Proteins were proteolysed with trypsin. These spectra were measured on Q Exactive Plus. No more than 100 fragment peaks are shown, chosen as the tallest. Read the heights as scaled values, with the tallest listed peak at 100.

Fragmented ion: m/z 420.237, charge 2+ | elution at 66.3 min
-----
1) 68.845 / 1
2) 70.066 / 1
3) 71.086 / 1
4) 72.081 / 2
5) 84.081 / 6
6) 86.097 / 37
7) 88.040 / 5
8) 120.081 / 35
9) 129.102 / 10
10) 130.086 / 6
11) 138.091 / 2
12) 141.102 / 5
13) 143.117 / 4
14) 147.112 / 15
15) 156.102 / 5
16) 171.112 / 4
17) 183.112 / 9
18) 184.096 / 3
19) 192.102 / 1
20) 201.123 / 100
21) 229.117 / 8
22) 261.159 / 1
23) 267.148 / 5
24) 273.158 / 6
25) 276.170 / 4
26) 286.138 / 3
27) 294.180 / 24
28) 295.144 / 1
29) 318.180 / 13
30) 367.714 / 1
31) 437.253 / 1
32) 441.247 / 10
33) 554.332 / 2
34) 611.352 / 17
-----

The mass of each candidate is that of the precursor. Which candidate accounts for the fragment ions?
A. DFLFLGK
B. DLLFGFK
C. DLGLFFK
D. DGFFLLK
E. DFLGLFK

It's C: DLGLFFK.

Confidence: almost certain, 99%
Fragment ions: 84.081 (immonium K-NH3), 86.097 (immonium L/I), 88.040 (a1), 120.081 (immonium F), 129.102 (y1-H2O), 130.086 (y1-NH3), 143.117 (internal LG-CO), 147.112 (y1), 171.112 (internal LG), 201.123 (a2), 229.117 (b2), 261.159 (internal LF), 267.148 (internal FF-CO), 276.170 (y2-H2O), 286.138 (b3), 294.180 (y2), 295.144 (internal FF), 318.180 (internal GLF), 441.247 (y3), 554.332 (y4), 611.352 (y5)